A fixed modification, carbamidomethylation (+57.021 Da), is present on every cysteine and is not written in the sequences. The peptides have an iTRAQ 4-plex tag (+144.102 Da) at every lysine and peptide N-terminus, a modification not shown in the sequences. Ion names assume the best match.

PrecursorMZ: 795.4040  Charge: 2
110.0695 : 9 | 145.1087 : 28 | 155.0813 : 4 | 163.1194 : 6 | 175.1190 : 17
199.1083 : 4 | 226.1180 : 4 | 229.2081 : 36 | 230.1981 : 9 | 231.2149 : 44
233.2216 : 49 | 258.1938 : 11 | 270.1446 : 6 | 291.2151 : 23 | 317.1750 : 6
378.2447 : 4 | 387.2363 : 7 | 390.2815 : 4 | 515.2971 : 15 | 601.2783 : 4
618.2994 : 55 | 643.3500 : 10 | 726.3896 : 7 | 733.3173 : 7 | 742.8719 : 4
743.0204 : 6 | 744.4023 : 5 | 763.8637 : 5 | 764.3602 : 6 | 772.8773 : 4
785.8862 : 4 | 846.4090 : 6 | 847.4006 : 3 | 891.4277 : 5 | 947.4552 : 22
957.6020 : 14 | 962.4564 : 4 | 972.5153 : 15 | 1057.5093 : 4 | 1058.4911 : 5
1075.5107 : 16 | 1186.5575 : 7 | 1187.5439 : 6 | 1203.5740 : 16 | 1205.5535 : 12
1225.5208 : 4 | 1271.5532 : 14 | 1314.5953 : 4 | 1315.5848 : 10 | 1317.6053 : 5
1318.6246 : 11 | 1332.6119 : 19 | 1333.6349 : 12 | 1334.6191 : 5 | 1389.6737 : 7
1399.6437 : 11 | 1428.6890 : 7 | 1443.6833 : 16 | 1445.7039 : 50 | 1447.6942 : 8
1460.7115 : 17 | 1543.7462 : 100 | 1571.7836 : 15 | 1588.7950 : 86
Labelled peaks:
| m/z | ion |
|---|---|
| 145.11 | intact tag |
| 175.12 | y_1 |
| 230.20 | a_1 |
| 258.19 | b_1 |
| 387.24 | b_2 |
| 515.30 | b_3 |
| 601.28 | y_4-NH3 |
| 618.30 | y_4 |
| 643.35 | b_4 |
| 726.39 | b_5-H2O |
| 733.32 | y_5 |
| 744.40 | b_5 |
| 846.41 | y_6 |
| 947.46 | y_7 |
| 972.52 | b_7 |
| 1057.51 | y_8-H2O |
| 1058.49 | y_8-NH3 |
| 1075.51 | y_8 |
| 1186.56 | y_9-NH3 |
| 1203.57 | y_9 |
| 1314.60 | y_10-H2O |
| 1315.58 | y_10-NH3 |
| 1332.61 | y_10 |
Call: LEQQTLDWQER 0.99
Mods: only the fixed ones
Chemical formula: C66[13C]3H108N19[15N]O23
Theoretical neutral mass: 1588.7967 Da
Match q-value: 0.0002

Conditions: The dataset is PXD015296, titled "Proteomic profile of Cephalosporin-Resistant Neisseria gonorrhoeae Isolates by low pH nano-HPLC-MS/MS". Source organism: Neisseria gonorrhoeae. Sample details: material: cells; medium: GC agar; time: 20 h growth; extract: whole-cell lysate, tryptic peptides; itraq channels: reference strain ATCC 49226 (114) and three cephalosporin-resistant clinical isolates (115, 116, 117). Peptides were generated by digestion with trypsin. Mass spectrometer: Q Exactive.